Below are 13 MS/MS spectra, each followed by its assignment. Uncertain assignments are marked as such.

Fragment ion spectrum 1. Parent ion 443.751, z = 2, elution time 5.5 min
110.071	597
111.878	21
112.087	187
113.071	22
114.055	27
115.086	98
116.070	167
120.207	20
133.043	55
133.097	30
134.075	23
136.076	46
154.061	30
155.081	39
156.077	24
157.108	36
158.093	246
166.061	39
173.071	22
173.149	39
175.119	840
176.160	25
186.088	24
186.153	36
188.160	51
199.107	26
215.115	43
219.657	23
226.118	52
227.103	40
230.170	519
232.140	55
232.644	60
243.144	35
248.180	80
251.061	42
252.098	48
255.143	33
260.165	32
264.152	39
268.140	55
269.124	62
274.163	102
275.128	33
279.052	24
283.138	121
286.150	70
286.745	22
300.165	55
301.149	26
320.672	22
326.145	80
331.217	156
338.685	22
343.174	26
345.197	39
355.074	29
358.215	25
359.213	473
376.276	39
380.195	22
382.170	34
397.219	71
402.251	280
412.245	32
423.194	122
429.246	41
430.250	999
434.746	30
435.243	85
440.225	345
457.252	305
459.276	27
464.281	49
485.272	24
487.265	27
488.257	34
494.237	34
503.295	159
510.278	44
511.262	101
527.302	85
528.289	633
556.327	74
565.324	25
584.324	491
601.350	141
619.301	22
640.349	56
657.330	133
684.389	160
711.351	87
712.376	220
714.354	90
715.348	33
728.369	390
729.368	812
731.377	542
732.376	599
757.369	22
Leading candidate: (+229.16)-EAGAPGR
Assignment confidence: 0.50
Identified fragments: 175.119 y1, 232.140 y2, 457.252 y5, 528.289 y6, 359.213 b1, 430.250 b2, 712.376 b6, 157.108 y1-H2O, 158.093 y1-NH3, 215.115 y2-NH3, 440.225 y5-NH3, 511.262 y6-NH3, 331.217 a1, 402.251 a2, 459.276 a3, 684.389 a6, 434.746 precursor-H2O++, 226.118 int GAP, 283.138 int GAPG, 112.087 immonium R-NH3, 230.170 tag ion

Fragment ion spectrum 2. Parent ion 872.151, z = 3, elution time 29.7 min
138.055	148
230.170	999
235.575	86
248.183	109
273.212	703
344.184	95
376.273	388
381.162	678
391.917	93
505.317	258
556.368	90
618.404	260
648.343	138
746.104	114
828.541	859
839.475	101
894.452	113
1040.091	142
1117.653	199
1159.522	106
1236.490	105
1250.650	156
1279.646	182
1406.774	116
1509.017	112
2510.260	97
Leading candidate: no peptide assigned

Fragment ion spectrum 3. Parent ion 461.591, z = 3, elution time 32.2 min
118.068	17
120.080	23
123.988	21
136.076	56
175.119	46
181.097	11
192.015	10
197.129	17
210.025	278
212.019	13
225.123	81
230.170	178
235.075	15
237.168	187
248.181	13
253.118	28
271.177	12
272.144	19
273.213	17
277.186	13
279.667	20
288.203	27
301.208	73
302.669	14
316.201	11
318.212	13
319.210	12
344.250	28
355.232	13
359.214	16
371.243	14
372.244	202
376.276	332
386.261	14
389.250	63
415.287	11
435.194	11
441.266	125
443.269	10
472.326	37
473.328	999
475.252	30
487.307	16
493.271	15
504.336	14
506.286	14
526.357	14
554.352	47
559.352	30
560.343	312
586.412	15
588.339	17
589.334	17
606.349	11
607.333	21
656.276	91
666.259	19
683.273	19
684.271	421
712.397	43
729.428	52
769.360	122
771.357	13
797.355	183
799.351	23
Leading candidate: unknown

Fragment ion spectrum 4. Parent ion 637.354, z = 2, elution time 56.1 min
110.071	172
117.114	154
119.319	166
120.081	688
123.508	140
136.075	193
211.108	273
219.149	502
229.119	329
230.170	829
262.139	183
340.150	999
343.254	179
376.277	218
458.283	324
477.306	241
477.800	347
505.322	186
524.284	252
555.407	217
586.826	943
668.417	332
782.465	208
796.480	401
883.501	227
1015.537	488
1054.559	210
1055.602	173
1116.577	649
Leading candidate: unknown

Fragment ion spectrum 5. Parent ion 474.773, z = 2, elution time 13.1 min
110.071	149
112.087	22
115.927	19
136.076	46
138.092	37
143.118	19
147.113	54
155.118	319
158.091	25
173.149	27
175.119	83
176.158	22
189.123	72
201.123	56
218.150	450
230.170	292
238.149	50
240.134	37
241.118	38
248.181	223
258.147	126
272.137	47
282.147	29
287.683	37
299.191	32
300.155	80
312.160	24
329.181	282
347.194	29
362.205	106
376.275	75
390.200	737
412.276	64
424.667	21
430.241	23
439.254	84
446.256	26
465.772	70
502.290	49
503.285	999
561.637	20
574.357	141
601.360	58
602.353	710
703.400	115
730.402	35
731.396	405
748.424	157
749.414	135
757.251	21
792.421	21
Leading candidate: none found

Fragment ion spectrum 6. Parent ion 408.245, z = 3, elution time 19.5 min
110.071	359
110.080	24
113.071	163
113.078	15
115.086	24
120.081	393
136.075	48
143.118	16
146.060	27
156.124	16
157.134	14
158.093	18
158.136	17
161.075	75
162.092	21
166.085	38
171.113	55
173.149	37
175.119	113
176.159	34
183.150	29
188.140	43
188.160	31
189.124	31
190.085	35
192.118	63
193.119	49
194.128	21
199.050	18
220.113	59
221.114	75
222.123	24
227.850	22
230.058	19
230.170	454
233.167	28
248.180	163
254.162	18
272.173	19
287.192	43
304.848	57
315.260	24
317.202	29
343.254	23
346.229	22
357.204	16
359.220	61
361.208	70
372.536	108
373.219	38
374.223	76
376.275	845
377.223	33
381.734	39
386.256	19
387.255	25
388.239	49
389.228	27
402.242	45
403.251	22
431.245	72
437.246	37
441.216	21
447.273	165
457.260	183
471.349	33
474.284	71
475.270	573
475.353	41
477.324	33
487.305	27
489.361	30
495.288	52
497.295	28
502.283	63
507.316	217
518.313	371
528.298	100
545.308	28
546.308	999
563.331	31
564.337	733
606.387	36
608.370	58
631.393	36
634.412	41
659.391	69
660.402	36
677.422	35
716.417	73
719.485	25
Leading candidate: none found

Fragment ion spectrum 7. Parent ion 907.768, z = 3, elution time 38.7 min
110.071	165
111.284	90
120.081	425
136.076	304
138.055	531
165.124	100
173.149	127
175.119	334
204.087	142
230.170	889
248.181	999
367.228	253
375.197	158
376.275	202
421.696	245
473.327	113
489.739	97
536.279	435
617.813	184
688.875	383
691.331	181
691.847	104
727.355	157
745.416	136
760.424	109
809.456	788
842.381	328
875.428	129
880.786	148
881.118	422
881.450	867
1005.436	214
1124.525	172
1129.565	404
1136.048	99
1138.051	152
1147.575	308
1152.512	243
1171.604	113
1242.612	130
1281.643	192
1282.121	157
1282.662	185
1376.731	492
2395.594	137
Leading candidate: no reliable match

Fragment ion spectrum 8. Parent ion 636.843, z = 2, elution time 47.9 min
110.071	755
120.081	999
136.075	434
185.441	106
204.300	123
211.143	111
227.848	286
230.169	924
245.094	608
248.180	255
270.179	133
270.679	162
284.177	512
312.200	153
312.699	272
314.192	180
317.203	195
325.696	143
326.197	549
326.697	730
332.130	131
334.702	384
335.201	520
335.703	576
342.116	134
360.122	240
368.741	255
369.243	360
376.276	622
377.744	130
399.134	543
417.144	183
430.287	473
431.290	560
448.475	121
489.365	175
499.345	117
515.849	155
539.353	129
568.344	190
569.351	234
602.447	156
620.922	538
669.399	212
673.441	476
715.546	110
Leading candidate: not identified

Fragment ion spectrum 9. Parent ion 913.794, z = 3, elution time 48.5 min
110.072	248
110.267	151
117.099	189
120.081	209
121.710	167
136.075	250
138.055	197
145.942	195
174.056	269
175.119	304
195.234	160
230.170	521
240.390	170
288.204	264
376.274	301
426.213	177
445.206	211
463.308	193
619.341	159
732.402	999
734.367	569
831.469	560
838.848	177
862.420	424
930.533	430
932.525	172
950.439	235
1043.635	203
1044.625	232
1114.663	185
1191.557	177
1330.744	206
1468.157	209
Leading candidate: no reliable match

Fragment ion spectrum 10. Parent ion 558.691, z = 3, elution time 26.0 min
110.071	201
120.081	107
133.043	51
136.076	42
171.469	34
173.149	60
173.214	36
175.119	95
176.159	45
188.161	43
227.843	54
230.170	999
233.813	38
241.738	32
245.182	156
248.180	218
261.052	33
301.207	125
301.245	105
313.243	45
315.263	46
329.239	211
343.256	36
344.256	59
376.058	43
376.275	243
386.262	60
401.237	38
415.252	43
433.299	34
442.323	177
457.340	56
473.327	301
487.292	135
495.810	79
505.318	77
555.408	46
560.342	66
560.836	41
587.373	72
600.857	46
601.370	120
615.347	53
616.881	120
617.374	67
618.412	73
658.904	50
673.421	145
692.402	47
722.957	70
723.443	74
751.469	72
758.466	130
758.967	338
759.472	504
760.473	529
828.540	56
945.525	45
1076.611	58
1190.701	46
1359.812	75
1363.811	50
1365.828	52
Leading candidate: (+229.16)-VIIEC(+57.02)K(+229.16)PK(+229.16)
Assignment confidence: 0.90
Modified residues: a TMT 6/10/11-plex tag on the N-terminus, carbamidomethylation on C5, a TMT 6/10/11-plex tag on K6 and a TMT 6/10/11-plex tag on K8
Intensity explained: 40%
From protein: Contactin-1 (CNTN1, Q12860)
Identified fragments: 376.275 y1, 473.327 y2, 495.810 y4++, 560.342 y5++, 616.881 y6++, 673.421 y7++, 329.239 b1, 442.323 b2, 555.408 b3, 601.370 b6++, 487.292 y4-NH3++, 301.245 a1, 615.347 int C(+57.02)K(+229.16)P, 133.043 immonium C(cam), 230.170 tag ion

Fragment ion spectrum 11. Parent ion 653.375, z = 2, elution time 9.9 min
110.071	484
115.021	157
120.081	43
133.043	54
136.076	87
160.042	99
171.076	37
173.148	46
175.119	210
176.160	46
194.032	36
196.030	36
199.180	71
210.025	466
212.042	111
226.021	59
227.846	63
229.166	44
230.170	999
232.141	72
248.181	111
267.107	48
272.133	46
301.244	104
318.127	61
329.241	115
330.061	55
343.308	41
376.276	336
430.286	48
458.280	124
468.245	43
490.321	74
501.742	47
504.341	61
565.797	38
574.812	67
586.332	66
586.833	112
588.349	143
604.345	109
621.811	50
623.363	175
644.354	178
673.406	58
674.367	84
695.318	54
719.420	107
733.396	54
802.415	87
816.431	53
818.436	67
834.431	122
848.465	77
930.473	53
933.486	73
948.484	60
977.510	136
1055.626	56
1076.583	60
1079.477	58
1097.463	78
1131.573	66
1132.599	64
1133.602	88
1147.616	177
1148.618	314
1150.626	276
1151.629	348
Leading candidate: (+229.16)-VEESQQK(+229.16)
Assignment confidence: 0.75
Identified fragments: 376.276 y1, 504.341 y2, 719.420 y4, 848.465 y5, 977.510 y6, 329.241 b1, 458.280 b2, 674.367 b4, 802.415 b5, 930.473 b6, 301.244 a1, 430.286 a2, 230.170 tag ion

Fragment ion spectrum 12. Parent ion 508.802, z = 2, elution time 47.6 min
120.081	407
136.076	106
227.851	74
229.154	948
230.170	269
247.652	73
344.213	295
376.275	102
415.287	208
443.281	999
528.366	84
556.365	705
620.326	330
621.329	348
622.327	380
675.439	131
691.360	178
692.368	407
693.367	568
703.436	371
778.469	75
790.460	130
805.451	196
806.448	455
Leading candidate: unknown

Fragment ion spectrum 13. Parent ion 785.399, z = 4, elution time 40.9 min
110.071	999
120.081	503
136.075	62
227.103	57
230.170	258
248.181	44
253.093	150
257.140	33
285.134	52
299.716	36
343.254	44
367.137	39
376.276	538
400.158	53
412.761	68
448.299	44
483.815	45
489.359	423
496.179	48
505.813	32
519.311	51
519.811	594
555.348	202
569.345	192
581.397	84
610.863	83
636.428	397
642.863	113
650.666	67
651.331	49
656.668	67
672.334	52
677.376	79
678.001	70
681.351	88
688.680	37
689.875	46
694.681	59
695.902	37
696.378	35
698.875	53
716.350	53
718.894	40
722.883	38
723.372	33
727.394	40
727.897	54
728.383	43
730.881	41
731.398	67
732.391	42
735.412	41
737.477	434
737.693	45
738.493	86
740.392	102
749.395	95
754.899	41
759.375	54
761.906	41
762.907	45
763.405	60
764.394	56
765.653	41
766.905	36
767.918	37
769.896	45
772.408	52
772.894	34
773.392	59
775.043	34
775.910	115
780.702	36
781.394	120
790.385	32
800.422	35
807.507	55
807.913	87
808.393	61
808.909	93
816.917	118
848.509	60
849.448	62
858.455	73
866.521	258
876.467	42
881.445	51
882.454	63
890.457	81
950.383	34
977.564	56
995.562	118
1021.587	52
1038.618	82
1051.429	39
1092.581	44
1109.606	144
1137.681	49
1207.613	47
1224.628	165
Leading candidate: not identified

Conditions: Sampled organism(s): Homo sapiens. Recorded for this sample: material: vitreous humor. The protease here was trypsin. The mass spectrometer used was Orbitrap Exploris 480, with HCD as the fragmentation method.